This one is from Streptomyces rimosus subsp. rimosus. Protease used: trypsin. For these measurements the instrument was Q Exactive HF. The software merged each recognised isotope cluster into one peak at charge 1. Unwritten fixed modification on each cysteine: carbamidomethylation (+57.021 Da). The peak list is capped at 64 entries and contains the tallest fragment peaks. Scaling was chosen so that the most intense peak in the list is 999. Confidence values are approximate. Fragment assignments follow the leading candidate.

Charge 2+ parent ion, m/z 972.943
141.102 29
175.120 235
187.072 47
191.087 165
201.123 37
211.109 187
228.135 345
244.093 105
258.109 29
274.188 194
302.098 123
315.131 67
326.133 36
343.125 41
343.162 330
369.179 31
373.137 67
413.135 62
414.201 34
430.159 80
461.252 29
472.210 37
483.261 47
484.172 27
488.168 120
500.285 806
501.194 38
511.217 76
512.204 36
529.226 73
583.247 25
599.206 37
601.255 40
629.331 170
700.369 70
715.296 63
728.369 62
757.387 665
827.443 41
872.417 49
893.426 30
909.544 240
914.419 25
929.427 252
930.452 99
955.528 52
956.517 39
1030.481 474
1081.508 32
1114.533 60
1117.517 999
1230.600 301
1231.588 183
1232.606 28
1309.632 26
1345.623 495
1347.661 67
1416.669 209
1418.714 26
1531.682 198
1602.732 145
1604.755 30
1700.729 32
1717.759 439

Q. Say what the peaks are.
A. y1 at 175.120 | DA internal at 187.072 | LS internal at 201.123 | b2-NH3 at 211.109 | b2 at 228.135 | QD internal at 244.093 | ADA internal at 258.109 | y2 at 274.188 | DAD internal at 302.098 | QDA internal at 315.131 | b3-NH3 at 326.133 | b3 at 343.162 | DADA internal at 373.137 | b4 at 414.201 | QDAD internal at 430.159 | y4-NH3 at 483.261 | y4 at 500.285 | b5-H2O at 511.217 | b5-NH3 at 512.204 | b5 at 529.226 | y5 at 629.331 | y6 at 700.369 | b7 at 715.296 | y7 at 757.387 | y8 at 872.417 | y18-H2O(2+) at 914.419 | y9 at 929.427 | y10 at 1030.481 | y11 at 1117.517 | y12 at 1230.600 | y13 at 1345.623 | y14 at 1416.669 | y15 at 1531.682 | y16 at 1602.732 | y17-NH3 at 1700.729 | y17 at 1717.759

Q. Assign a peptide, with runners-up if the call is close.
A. VQDADADLSTGDGAEPEVR
Chance of being right: 99%
Close rivals: none

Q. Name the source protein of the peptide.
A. Stage V sporulation protein K (spoVK1, A0ABY3ZAZ5), residues 573 to 591.

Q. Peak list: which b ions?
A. b2, b3, b4, b5 and b7.

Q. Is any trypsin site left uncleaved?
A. No missed sites.

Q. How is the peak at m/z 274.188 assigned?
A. The m/z 274.188 peak is y2, meaning the last 2 residues (VR), charge 1+.